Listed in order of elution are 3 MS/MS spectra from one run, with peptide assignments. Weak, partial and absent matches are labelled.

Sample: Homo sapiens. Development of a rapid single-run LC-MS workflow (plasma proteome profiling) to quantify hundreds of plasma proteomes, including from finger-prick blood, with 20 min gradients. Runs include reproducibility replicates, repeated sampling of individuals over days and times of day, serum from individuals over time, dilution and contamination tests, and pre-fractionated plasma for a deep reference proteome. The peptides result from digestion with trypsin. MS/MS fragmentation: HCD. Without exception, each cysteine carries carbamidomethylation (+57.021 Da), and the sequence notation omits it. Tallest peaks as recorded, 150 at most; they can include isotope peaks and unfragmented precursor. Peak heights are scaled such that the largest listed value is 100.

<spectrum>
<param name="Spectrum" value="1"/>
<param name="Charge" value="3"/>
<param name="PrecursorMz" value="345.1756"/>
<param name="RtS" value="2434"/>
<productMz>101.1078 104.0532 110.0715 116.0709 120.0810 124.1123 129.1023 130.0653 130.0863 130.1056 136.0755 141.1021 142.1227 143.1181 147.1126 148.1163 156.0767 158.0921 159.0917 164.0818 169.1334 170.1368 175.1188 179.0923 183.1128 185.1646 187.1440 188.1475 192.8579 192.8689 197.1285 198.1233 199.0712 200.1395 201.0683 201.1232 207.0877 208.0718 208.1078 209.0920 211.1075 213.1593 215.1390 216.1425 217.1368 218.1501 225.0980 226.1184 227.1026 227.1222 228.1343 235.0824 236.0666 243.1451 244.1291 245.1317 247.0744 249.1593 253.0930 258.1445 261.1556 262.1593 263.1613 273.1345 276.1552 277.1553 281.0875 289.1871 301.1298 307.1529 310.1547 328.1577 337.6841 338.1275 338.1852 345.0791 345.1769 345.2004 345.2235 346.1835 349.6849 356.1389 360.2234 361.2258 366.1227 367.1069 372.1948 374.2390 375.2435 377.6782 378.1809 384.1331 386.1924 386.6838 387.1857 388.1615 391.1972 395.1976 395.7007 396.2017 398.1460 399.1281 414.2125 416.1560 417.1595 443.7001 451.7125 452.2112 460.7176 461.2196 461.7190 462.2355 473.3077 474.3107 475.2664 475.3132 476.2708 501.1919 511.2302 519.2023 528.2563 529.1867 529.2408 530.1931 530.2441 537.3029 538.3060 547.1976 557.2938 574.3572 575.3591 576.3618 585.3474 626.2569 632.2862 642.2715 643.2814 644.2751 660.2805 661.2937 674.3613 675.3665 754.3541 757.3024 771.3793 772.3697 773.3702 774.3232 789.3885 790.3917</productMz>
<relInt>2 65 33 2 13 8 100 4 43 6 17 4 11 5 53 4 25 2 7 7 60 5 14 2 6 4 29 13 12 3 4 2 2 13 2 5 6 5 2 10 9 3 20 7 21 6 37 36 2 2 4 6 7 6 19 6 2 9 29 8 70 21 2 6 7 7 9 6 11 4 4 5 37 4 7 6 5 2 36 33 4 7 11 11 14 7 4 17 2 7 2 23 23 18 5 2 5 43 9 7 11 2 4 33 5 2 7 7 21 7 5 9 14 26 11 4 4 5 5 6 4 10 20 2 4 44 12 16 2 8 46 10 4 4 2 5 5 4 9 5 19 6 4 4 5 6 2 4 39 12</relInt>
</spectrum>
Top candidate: LMN(deam)HYINK (confident, 99%)
Modifications: deamidation on N3
Molecular formula: C46H72N12O13S
Matched intensity: 49%
Bond coverage: 7 of 7
Protein: Protein Z-dependent protease inhibitor (SERPINA10, Q9UK55)
Residues whose order the peaks leave open: none
Peak identities:
m/z 101.1078: Imm-K
m/z 104.0532: Imm-M
m/z 110.0715: Imm-H
m/z 129.1023: y1-H2O
m/z 130.0863: y1-NH3
m/z 130.1056: y1-H2O isotope
m/z 136.0755: Imm-Y
m/z 147.1126: y1
m/z 148.1163: y1 isotope
m/z 217.1368: a2
m/z 243.1451: y2-H2O
m/z 244.1291: y2-NH3
m/z 245.1317: y2-NH3 isotope
m/z 261.1556: y2
m/z 262.1593: y2 isotope
m/z 263.1613: y2 2nd isotope
m/z 337.6841: y5++
m/z 338.1852: y5++ isotope
m/z 345.1769: p+++
m/z 374.2390: y3
m/z 375.2435: y3 isotope
m/z 384.1331: int(MN(deam)H)
m/z 386.6838: y6-NH3++
m/z 387.1857: y6-NH3++ isotope
m/z 391.1972: int(YIN)
m/z 395.1976: y6++
m/z 395.7007: y6++ isotope
m/z 396.2017: y6++ 2nd isotope
m/z 414.2125: int(HYI)
m/z 416.1560: int(N(deam)HY)
m/z 417.1595: int(N(deam)HY) isotope
m/z 460.7176: y7++
m/z 461.2196: y7++ isotope
m/z 461.7190: y7++ 2nd isotope
m/z 528.2563: int(HYIN)
m/z 529.2408: int(N(deam)HYI)
m/z 530.2441: int(N(deam)HYI) isotope
m/z 537.3029: y4
m/z 538.3060: y4 isotope
m/z 547.1976: int(MN(deam)HY)
m/z 632.2862: a5
m/z 642.2715: b5-H2O
m/z 660.2805: b5
m/z 674.3613: y5
m/z 675.3665: y5 isotope
m/z 789.3885: y6
m/z 790.3917: y6 isotope

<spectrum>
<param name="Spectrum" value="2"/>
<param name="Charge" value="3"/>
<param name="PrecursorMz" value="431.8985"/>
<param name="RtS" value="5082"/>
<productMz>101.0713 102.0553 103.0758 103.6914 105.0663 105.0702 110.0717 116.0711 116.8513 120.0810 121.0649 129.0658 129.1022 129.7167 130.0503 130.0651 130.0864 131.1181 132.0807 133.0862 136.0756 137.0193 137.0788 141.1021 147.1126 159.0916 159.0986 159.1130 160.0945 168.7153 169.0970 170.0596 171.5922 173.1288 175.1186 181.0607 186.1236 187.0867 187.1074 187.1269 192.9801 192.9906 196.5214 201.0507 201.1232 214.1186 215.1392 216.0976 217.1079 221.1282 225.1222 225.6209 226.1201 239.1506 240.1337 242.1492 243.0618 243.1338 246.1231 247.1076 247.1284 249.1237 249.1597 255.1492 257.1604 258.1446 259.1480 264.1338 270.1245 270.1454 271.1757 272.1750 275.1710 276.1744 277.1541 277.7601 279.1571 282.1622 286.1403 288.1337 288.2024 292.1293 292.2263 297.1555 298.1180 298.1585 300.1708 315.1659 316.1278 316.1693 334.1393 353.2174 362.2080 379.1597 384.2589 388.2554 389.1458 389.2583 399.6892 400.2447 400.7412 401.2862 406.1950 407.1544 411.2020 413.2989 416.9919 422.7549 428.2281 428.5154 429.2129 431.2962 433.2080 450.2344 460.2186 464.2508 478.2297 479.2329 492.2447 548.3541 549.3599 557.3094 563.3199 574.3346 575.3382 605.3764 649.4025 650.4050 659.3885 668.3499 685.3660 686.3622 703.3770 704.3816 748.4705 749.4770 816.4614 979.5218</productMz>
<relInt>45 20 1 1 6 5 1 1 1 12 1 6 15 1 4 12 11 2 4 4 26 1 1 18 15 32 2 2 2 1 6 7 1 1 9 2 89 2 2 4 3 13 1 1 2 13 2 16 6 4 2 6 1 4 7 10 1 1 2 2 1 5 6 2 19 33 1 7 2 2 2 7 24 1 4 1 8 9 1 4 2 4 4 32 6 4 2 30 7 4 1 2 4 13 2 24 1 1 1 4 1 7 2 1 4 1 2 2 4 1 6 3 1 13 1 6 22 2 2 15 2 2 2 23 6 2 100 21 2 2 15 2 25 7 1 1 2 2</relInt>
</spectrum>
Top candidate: VSQYIEWLQK (confident, 99%)
Modifications: none
Molecular formula: C61H92N14O17
Matched intensity: 47%
Bond coverage: 8 of 9
Protein: Coagulation factor VII (F7, P08709)
Residues whose order the peaks leave open: V1-S2
Peak identities:
m/z 101.0713: Imm-Q
m/z 102.0553: Imm-E
m/z 129.1022: y1-H2O
m/z 130.0864: y1-NH3
m/z 136.0756: Imm-Y
m/z 137.0788: Imm-Y isotope
m/z 147.1126: y1
m/z 159.0916: Imm-W
m/z 159.1130: a2
m/z 160.0945: Imm-W isotope
m/z 169.0970: b2-H2O
m/z 187.1074: b2
m/z 257.1604: y2-H2O
m/z 258.1446: y2-NH3
m/z 259.1480: y2-NH3 isotope
m/z 275.1710: y2
m/z 276.1744: y2 isotope
m/z 279.1571: y4-NH3++
m/z 297.1555: b3-H2O
m/z 298.1585: b3-H2O isotope
m/z 315.1659: b3
m/z 316.1693: b3 isotope
m/z 379.1597: int(SQY)
m/z 388.2554: y3
m/z 389.2583: y3 isotope
m/z 406.1950: int(YIE)
m/z 411.2020: int(IEW-H2O)
m/z 428.2281: int(WLQ)
m/z 429.2129: int(IEW)
m/z 450.2344: a4
m/z 460.2186: b4-H2O
m/z 478.2297: b4
m/z 479.2329: b4 isotope
m/z 492.2447: int(SQYI)
m/z 557.3094: y4-NH3
m/z 574.3346: y4
m/z 575.3382: y4 isotope
m/z 685.3660: y5-H2O
m/z 703.3770: y5
m/z 704.3816: y5 isotope
m/z 816.4614: y6
m/z 979.5218: y7

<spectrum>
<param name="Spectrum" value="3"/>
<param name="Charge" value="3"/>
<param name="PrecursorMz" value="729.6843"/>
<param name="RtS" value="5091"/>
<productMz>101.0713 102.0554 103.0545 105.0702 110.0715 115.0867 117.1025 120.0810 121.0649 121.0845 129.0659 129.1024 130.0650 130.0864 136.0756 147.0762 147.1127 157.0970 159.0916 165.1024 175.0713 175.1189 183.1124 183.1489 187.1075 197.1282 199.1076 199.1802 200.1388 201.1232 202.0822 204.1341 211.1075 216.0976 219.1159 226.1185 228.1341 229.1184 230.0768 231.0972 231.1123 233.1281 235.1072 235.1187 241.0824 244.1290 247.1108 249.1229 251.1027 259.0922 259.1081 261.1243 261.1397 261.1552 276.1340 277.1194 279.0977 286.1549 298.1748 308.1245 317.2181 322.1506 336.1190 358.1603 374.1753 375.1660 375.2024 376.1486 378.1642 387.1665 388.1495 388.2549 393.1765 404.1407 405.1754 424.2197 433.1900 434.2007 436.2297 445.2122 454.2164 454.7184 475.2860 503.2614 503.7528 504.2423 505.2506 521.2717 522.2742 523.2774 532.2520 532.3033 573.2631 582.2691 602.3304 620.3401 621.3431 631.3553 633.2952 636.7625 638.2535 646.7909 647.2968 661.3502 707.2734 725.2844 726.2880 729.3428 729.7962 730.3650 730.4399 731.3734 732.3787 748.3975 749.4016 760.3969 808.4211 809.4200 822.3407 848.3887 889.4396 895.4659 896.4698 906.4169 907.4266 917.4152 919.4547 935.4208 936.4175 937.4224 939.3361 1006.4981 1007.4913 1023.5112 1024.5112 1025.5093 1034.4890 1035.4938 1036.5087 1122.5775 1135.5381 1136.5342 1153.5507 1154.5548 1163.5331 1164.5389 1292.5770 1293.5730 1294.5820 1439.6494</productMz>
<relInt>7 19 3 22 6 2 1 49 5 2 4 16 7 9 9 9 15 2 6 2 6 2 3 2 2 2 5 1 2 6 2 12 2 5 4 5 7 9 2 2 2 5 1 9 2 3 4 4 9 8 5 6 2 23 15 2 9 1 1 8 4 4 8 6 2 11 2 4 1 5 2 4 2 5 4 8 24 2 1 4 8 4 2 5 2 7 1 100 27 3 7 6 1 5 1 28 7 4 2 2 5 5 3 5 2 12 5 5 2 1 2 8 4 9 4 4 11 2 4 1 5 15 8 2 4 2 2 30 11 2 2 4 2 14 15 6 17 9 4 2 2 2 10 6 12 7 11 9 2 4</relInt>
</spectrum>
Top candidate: SSN(deam)NPHSPIVEEFQVPYNK (tentative, 55%); or SSNN(deam)PHSPIVEEFQVPYNK (tentative, 45%)
Protein: Complement C1s subcomponent (C1S, P09871)
Peak identities (first sequence):
m/z 101.0713: Imm-Q
m/z 102.0554: Imm-E
m/z 110.0715: Imm-H
m/z 120.0810: Imm-F
m/z 121.0845: Imm-F isotope
m/z 129.1024: y1-H2O
m/z 130.0864: y1-NH3
m/z 136.0756: Imm-Y
m/z 147.0762: a2
m/z 147.1127: y1
m/z 175.0713: b2
m/z 197.1282: int(VP)
m/z 200.1388: int(QV-CO)
m/z 201.1232: int(VE-CO)
m/z 202.0822: int(N(deam)N-CO)
m/z 211.1075: int(VE-H2O)
m/z 228.1341: int(QV)
m/z 229.1184: int(VE)
m/z 230.0768: int(N(deam)N)
m/z 231.0972: int(EE-CO)
m/z 233.1281: int(PY-CO)
m/z 235.1187: int(PH)
m/z 241.0824: int(EE-H2O)
m/z 244.1290: y2-NH3
m/z 249.1229: int(EF-CO)
m/z 259.0922: int(EE)
m/z 259.1081: int(EF-H2O)
m/z 261.1243: int(PY)
m/z 261.1397: y4++
m/z 261.1552: y2
m/z 276.1340: int(FQ)
m/z 277.1194: int(EF)
m/z 298.1748: int(SPI)
m/z 322.1506: int(PHS)
m/z 358.1603: int(VEE)
m/z 375.1660: int(PYN)
m/z 375.2024: int(FQV)
m/z 376.1486: a4
m/z 387.1665: int(EFQ-H2O)
m/z 404.1407: b4
m/z 405.1754: int(EFQ)
m/z 424.2197: y3
m/z 503.2614: y4-H2O
m/z 503.7528: y8-H2O++
m/z 504.2423: y4-NH3
m/z 505.2506: y4-NH3 isotope
m/z 521.2717: y4
m/z 522.2742: y4 isotope
m/z 523.2774: y4 2nd isotope
m/z 573.2631: b11-H2O++
m/z 582.2691: b11++
m/z 620.3401: y5
m/z 621.3431: y5 isotope
m/z 631.3553: int(PHSPIV)
m/z 638.2535: b6
m/z 646.7909: b12++
m/z 647.2968: b12++ isotope
m/z 707.2734: b7-H2O
m/z 725.2844: b7
m/z 726.2880: b7 isotope
m/z 731.3734: y6-NH3
m/z 732.3787: y6-NH3 isotope
m/z 748.3975: y6
m/z 749.4016: y6 isotope
m/z 822.3407: b8
m/z 895.4659: y7
m/z 896.4698: y7 isotope
m/z 907.4266: a9
m/z 917.4152: b9-H2O
m/z 935.4208: b9
m/z 936.4175: b9 isotope
m/z 937.4224: b9 2nd isotope
m/z 1006.4981: y8-H2O
m/z 1024.5112: y8
m/z 1025.5093: y8 isotope
m/z 1034.4890: b10
m/z 1035.4938: b10 isotope
m/z 1135.5381: y9-H2O
m/z 1136.5342: y9-NH3
m/z 1153.5507: y9
m/z 1154.5548: y9 isotope
m/z 1163.5331: b11
m/z 1164.5389: b11 isotope
m/z 1292.5770: b12
m/z 1293.5730: b12 isotope
m/z 1294.5820: b12 2nd isotope
m/z 1439.6494: b13